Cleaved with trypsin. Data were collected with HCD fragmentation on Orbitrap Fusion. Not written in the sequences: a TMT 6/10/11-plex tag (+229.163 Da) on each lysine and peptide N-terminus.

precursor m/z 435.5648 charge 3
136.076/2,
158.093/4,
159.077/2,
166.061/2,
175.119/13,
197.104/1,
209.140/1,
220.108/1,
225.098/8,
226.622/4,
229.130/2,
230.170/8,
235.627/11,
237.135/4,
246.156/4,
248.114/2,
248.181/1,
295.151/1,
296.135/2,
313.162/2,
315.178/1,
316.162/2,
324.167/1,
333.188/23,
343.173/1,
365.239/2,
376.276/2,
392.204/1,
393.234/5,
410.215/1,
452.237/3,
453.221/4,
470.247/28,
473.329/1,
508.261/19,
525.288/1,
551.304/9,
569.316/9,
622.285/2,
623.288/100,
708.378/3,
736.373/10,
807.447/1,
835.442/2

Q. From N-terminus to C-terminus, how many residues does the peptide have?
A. Peptide length = 9 residues.

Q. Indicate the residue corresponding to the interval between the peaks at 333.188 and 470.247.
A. A difference of 137.059 is observed; it matches histidine (H), residue mass 137.059.

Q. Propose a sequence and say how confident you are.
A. YDDIVHSAR
ID confidence: confident, 99%

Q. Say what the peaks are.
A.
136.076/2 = immonium Y,
158.093/4 = y(1)-NH3,
159.077/2 = SA internal,
166.061/2 = n/a,
175.119/13 = y(1),
197.104/1 = HS-CO internal,
209.140/1 = VH-CO internal,
220.108/1 = n/a,
225.098/8 = HS internal,
226.622/4 = y(4)-H2O(2+),
229.130/2 = y(2)-NH3,
230.170/8 = whole tag,
235.627/11 = y(4)(2+),
237.135/4 = VH internal,
246.156/4 = y(2),
248.114/2 = n/a,
248.181/1 = n/a,
295.151/1 = n/a,
296.135/2 = HSA internal,
313.162/2 = n/a,
315.178/1 = y(3)-H2O,
316.162/2 = y(3)-NH3,
324.167/1 = VHS internal,
333.188/23 = y(3),
343.173/1 = n/a,
365.239/2 = a(1),
376.276/2 = n/a,
392.204/1 = n/a,
393.234/5 = b(1),
410.215/1 = n/a,
452.237/3 = y(4)-H2O,
453.221/4 = y(4)-NH3,
470.247/28 = y(4),
473.329/1 = n/a,
508.261/19 = b(2),
525.288/1 = n/a,
551.304/9 = y(5)-H2O,
569.316/9 = y(5),
622.285/2 = n/a,
623.288/100 = b(3),
708.378/3 = a(4),
736.373/10 = b(4),
807.447/1 = a(5),
835.442/2 = b(5)